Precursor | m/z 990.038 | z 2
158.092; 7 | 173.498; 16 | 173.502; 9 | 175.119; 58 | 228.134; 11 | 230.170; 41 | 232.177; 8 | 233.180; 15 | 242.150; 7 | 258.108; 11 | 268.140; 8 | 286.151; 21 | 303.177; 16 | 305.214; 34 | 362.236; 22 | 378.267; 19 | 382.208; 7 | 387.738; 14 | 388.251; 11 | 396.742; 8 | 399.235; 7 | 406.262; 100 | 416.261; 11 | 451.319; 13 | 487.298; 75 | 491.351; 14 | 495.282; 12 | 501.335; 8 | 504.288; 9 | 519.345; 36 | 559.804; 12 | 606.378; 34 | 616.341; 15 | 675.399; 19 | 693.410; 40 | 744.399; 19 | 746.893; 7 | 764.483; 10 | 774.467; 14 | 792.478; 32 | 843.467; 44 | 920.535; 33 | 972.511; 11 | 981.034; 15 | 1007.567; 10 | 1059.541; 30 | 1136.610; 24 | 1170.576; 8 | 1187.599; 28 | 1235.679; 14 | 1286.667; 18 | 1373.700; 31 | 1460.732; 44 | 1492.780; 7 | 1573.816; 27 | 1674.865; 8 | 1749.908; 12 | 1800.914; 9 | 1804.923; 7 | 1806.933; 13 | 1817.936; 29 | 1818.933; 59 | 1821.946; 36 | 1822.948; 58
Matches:
- [+304.2071]-TLSSVQSEVQEALQR (confidence 99%)
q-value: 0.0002; Protein's organism: Rattus norvegicus; Measured neutral mass: 1978.061 Da
Fragment ions:
y(1)-NH3: 158.092
y(1): 175.119
int(VQ): 228.134
int(LQ): 242.150
int(QE): 258.108
y(2)-NH3: 286.151
y(2): 303.177
tag ion: 305.214
a(1): 378.267
y(3)-NH3: 399.235
b(1): 406.262
y(3): 416.261
y(4): 487.298
a(2): 491.351
b(2)-H2O: 501.335
b(2): 519.345
b(3): 606.378
y(5): 616.341
b(4)-H2O: 675.399
b(4): 693.410
y(6): 744.399
a(5): 764.483
b(5)-H2O: 774.467
b(5): 792.478
y(7): 843.467
b(6): 920.535
y(8): 972.511
p-H2O 2+: 981.034
b(7): 1007.567
y(9): 1059.541
b(8): 1136.610
y(10)-NH3: 1170.576
y(10): 1187.599
b(9): 1235.679
y(11): 1286.667
y(12): 1373.700
y(13): 1460.732
b(11): 1492.780
y(14): 1573.816

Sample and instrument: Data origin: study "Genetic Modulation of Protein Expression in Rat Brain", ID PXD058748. Taxonomy: Rattus norvegicus. Conditions of this sample: material: whole brain. The proteins had been digested by trypsin. Recorded with HCD fragmentation (instrument: Orbitrap Fusion).